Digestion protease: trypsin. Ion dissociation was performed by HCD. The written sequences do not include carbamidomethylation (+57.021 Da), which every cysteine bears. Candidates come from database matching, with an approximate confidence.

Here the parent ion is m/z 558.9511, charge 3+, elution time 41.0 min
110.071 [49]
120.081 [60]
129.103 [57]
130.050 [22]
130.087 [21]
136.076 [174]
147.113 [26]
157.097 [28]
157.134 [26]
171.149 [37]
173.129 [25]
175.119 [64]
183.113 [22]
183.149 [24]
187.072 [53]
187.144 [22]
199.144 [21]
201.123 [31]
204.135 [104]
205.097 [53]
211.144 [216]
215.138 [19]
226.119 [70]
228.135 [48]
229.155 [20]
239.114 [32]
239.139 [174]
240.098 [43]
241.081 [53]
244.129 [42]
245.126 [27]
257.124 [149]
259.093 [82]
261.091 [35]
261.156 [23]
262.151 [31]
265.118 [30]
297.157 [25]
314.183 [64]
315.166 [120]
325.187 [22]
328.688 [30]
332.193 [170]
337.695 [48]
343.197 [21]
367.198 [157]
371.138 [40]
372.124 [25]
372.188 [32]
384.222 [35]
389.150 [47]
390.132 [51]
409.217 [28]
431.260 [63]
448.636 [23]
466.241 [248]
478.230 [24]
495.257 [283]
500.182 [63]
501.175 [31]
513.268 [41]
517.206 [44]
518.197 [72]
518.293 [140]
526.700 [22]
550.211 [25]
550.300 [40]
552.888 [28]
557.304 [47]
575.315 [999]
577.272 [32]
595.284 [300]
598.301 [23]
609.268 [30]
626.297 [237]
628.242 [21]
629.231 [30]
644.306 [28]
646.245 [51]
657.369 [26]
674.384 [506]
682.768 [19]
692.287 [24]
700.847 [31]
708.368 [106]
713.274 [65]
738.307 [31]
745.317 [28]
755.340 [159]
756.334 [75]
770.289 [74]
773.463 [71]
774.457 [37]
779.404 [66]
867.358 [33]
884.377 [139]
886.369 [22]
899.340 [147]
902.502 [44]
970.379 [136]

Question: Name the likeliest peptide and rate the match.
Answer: (+42.01)-TLQQMEEVVGSVQGK [near certain, 99%]

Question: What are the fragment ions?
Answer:
y1-H2O+ 129.103
y1-NH3+ 130.087
y1+ 147.113
int VG 157.097
int VV-CO 171.149
int VV 199.144
y2+ 204.135
int VGS-H2O 226.119
int VQ 228.135
a2+ 229.155
b2-H2O+ 239.139
int EE-H2O 241.081
int VGS 244.129
int QQ 257.124
int EE 259.093
int ME 261.091
y3-H2O+ 314.183
y3-NH3+ 315.166
y7-H2O++ 328.688
y3+ 332.193
y7++ 337.695
int VVGS 343.197
b3-H2O+ 367.198
int QME-H2O 371.138
int MEE-H2O 372.124
int GSVQ 372.188
int QME 389.150
int MEE 390.132
y4+ 431.260
b4-H2O+ 495.257
b4+ 513.268
int QQME 517.206
y5+ 518.293
y6-H2O+ 557.304
y6+ 575.315
b5-H2O+ 626.297
b5+ 644.306
y7+ 674.384
y13-H2O++ 700.847
b6-H2O+ 755.340
b7-H2O+ 884.377
y9+ 902.502

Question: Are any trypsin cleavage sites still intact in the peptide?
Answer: No, none.